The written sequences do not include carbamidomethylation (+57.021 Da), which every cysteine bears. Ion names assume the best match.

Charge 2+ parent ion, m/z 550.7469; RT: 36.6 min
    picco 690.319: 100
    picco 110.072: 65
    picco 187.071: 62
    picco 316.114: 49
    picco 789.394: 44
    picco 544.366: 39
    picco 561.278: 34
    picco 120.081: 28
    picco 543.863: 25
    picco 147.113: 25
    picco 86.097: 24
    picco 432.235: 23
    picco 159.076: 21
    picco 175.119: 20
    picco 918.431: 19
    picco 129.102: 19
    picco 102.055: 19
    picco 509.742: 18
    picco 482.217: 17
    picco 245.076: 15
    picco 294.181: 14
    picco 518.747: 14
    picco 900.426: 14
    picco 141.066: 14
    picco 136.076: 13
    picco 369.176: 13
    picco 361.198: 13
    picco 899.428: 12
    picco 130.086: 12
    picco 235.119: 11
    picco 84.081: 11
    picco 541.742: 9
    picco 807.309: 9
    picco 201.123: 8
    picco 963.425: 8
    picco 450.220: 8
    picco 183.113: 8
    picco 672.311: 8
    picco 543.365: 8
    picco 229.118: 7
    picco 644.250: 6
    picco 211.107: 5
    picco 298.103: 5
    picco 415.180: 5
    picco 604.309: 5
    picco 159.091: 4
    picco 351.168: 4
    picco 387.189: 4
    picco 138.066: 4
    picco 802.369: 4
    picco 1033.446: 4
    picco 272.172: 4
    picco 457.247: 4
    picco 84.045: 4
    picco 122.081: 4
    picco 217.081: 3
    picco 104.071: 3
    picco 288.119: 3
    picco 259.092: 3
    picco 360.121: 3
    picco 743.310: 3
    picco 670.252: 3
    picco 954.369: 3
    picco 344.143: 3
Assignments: {"y1 +K": 147.113, "y2 +F": 294.181, "y3 +Y": 457.247, "y4 +F": 604.309, "y7 +PM[Oxidation]D": 963.425, "y7++": 482.217, "b2 +HP": 235.119, "b5 +M[Oxidation]DF": 644.250, "b6 +Y": 807.309, "b7 +F": 954.369, "y1-H2O": 129.102, "y1-NH3": 130.086, "y5-H2O++": 351.168, "y7-CH4SO": 899.428, "y7-CH4SO++": 450.220, "b6-CH4SO": 743.310, "precursor-CH4SO++": 518.747, "precursor-H2O++": 541.742, "internal-PM[Oxidation]D": 360.121, "internal-PM[Oxidation]DFY": 670.252, "immonium K-NH3": 84.081, "immonium H": 110.072, "immonium F": 120.081, "immonium Y": 136.076, "y7-CH4SO isotope": 900.426}
Suggested sequence: HPM[Oxidation]DFYFK
Assignment confidence: almost certain
Also possible: none
PTMs: oxidation on M3; Chemical formula: C53H69N11O13S; Monoisotopic mass: 1099.4797 Da; Mass error: -0.4 ppm; Protein match: Slr1855 protein (slr1855, P73606); Location: 536-543; Order not shown by the fragments: M3-D4

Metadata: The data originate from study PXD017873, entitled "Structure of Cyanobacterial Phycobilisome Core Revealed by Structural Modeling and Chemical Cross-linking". The biological source of the sample is Synechocystis sp. PCC 6803 substr. GT-S. Sample conditions: treatment: BS3 chemical cross-linking. Protease for the digest: trypsin. Spectrometer: Q Exactive HF.